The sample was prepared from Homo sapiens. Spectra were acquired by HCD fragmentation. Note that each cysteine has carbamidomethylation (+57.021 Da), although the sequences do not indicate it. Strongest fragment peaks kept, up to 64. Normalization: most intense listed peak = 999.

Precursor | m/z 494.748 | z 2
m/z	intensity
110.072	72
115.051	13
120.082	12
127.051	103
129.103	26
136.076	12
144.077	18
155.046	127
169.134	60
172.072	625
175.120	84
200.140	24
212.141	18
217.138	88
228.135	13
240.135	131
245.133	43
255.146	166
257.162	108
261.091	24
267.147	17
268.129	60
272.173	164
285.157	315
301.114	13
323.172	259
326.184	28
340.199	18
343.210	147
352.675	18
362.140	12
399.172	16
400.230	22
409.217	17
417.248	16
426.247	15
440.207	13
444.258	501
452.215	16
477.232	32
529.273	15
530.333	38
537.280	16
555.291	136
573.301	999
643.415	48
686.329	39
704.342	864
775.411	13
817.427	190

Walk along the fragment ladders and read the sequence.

From precursor m/z 494.748 and charge 2+, the neutral mass comes to 987.481 Da.

y ions in order from the C-terminus, measured from water plus a proton (19.018):
y1 175.120: +156.102 = R
y2 272.173: +97.053 = P
y3 343.210: +71.037 = A
y4 444.258: +101.048 = T
y5 573.301: +129.043 = E
y6 704.342: +131.041 = M
y7 817.427: +113.085 = L/I
What is left from the last y ion to MH+: 171.06 = a gap that may be G + N (this step gives no order)

b ladder, starting at 1.007 for a proton, read from the N-terminus:
b2 172.072: +171.065 = a gap that may be G + N (this step gives no order)
b3 285.157: +113.085 = L/I

Reading, N- to C-terminus: {171.065}LMETAPR (unresolved stretches are given as masses). L stands for leucine or isoleucine, which have the same mass.

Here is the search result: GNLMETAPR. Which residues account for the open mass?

GN accounts for the 171.065 gap (calc. 171.064).
Total: 987.481 Da calculated, 987.481 Da from the precursor.

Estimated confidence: 99%
Interpreted peaks:
m/z 175.120: y1
m/z 272.173: y2
m/z 343.210: y3
m/z 444.258: y4
m/z 573.301: y5
m/z 704.342: y6
m/z 352.675: y6²⁺
m/z 817.427: y7
m/z 409.217: y7²⁺
m/z 172.072: b2
m/z 285.157: b3
m/z 255.146: y2-NH3
m/z 326.184: y3-NH3
m/z 426.247: y4-H2O
m/z 555.291: y5-H2O
m/z 686.329: y6-H2O
m/z 155.046: b2-NH3
m/z 267.147: b3-H2O
m/z 268.129: b3-NH3
m/z 399.172: b4-NH3
m/z 144.077: a2
m/z 257.162: a3
m/z 200.140: int. NL-CO
m/z 217.138: int. LM-CO
m/z 228.135: int. NL
m/z 245.133: int. LM
m/z 261.091: int. ME
m/z 362.140: int. MET